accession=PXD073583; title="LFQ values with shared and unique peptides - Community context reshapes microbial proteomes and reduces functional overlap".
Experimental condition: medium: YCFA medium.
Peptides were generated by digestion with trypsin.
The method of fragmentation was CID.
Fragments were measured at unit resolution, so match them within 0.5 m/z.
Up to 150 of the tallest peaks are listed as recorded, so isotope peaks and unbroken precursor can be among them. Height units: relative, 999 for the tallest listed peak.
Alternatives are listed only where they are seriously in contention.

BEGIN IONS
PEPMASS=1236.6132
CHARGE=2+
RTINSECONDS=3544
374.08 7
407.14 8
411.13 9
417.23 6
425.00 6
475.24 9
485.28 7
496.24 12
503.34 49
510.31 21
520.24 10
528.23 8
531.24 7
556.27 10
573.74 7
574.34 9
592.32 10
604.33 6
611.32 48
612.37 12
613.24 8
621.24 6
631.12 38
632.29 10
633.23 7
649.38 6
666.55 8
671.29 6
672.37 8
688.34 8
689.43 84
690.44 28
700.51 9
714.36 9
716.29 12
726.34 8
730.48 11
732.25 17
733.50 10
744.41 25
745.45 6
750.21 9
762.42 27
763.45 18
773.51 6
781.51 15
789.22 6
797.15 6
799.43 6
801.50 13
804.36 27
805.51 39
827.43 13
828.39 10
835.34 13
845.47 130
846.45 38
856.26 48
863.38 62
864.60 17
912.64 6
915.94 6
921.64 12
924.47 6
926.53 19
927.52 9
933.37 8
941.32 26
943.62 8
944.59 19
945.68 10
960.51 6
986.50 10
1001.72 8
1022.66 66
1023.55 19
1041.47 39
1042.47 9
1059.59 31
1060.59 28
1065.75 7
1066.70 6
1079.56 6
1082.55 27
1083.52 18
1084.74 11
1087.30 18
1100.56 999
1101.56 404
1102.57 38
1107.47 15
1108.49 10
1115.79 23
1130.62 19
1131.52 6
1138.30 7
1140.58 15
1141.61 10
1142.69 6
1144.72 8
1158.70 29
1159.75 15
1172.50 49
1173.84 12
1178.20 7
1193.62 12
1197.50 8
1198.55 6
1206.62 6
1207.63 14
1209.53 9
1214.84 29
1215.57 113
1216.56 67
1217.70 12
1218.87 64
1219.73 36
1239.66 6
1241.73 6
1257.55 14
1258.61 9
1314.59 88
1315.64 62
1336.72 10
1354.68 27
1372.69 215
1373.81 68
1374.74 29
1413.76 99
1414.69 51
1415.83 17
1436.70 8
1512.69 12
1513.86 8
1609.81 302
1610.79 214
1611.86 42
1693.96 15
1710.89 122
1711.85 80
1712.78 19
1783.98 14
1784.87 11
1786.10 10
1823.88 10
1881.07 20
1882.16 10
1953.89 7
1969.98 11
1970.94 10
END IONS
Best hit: ELGEYGITPVVVDPQADADEAKR [99%]
Molecular formula: C107H170N28O39
Precursor error: -2.5 ppm
Intensity explained: 70%
Organism: Butyrivibrio fibrisolvens
Observed mass: 2471.212 Da
Stretches of unproven order: E1-L2, G3-E4, G6-I7, P9-V10, P14-A16, A18-D19, E20-R23
Peaks accounted for:
503.34: y4
689.43: y6
690.44: y6 M+1
744.41: b7-H2O
745.45: b7-H2O M+1
762.42: b7
804.36: y7
805.51: y15++
845.47: b8-H2O
863.38: b8
1022.66: y19++
1041.47: b10-H2O
1042.47: b10-H2O M+1
1059.59: b10
1082.55: y10-H2O
1100.56: y10
1101.56: y10 M+1
1115.79: y21++
1158.70: b11
1159.75: b11 M+1
1215.57: y11
1216.56: y11 M+1
1314.59: y12
1315.64: y12 M+1
1354.68: b13-H2O
1372.69: b13
1373.81: b13 M+1
1413.76: y13
1414.69: y13 M+1
1609.81: y15
1610.79: y15 M+1
1710.89: y16
1711.85: y16 M+1
1881.07: y18
1882.16: y18 M+1